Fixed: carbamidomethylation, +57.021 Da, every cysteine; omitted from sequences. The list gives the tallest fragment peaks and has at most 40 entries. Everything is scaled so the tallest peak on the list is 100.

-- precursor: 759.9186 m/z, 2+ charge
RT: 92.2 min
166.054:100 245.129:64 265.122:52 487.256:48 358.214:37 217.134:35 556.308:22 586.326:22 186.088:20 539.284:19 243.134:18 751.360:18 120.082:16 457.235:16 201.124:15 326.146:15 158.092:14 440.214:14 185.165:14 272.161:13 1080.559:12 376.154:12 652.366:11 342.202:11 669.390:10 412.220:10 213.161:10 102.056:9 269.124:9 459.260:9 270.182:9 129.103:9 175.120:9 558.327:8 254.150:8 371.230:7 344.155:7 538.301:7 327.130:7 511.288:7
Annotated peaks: Imm-E = 102.056, Imm-F = 120.082, a(2) = 158.092, y(1) = 166.054, int LV-CO = 185.165, b(2) = 186.088, y(2)-CH4SO = 201.124, int LV = 213.161, int PF-CO = 217.134, int LE = 243.134, int PF = 245.129, int TGL-H2O = 254.150, y(2) = 265.122, b(3)-H2O = 269.124, int GLV = 270.182, int TGL = 272.161, b(4)-H2O = 326.146, b(4)-NH3 = 327.130, int LEV = 342.202, b(4) = 344.155, int PFL = 358.214, int TGLV = 371.230, y(3)-H2O = 376.154, b(5)-NH3 = 440.214, b(5) = 457.235, int PFLE = 487.256, b(6)-H2O = 538.301, b(6)-NH3 = 539.284, b(6) = 556.308, int PFLEV = 586.326, b(7)-NH3 = 652.366, b(7) = 669.390, y(6) = 751.360
Call: NATGLVIVPFLEVM(ox) - very high, 99%
Modified residues: oxidation on M14
Theoretical neutral mass: 1517.8164 Da
Mass error: +4.1 ppm
Backbone bonds with an ion: 8 of 13
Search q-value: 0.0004
Precursor neutral mass: 1517.823 Da
Residues whose order the peaks leave open: N1-A2, T3-G4, P9-E12

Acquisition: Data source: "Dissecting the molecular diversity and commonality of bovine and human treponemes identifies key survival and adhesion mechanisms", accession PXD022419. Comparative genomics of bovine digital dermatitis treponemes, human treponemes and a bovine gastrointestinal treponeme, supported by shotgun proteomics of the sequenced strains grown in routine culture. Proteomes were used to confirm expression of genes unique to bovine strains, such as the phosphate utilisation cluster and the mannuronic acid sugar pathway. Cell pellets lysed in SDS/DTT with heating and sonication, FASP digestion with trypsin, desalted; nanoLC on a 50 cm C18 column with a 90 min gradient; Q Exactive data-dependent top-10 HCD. Conditions of this sample: organism: Treponema sp. T19; material: cell pellet. Proteins were subjected to digestion with trypsin. Note that the instrument was Q Exactive.